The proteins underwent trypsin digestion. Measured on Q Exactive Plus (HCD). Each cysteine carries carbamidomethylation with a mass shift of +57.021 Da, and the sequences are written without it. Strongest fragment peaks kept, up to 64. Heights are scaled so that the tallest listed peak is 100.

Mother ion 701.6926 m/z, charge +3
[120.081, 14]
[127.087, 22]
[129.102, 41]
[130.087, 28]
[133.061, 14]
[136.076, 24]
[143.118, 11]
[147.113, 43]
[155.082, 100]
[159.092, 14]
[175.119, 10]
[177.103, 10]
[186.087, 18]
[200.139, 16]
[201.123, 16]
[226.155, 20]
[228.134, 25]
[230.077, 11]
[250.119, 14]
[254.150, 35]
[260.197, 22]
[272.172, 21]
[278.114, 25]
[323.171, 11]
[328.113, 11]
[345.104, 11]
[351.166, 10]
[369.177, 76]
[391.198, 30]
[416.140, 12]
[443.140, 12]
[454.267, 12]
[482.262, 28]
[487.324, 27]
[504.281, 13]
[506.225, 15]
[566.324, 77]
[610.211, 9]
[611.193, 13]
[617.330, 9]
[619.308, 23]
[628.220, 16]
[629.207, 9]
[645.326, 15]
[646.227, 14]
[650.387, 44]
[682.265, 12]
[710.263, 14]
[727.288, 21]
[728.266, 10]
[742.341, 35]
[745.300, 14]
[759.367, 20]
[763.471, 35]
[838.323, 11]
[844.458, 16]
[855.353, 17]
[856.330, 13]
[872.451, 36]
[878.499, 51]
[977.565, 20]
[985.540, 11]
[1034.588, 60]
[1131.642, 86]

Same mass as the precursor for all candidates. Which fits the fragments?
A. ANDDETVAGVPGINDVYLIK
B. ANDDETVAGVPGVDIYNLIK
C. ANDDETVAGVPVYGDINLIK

ANDDETVAGVPGVDIYNLIK, labeled B. b and y ions that find a matching peak: 11 for A, 14 for B and 11 for C.

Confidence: confident, 99%
Labelled peaks: 127.087 int. PG-CO, 129.102 y1-H2O+, 130.087 y1-NH3+, 136.076 imm. Y, 147.113 y1+, 155.082 int. PG, 186.087 b2+, 200.139 int. NL-CO, 201.123 int. TV, 228.134 int. NL, 230.077 int. ND, 250.119 int. YN-CO, 254.150 int. GVP, 260.197 y2+, 278.114 int. YN, 345.104 int. NDD, 369.177 int. PGVD, 391.198 int. IYN, 416.140 b4+, 482.262 int. PGVDI, 487.324 y4+, 504.281 int. IYNL, 506.225 int. DIYN, 566.324 y10++, 628.220 b6-H2O+, 629.207 b6-NH3+, 645.326 int. PGVDIY, 646.227 b6+, 650.387 y5+, 727.288 b7-H2O+, 745.300 b7+, 763.471 y6+, 855.353 b9-H2O+, 856.330 b9-NH3+, 878.499 y7+, 977.565 y8+, 1034.588 y9+, 1131.642 y10+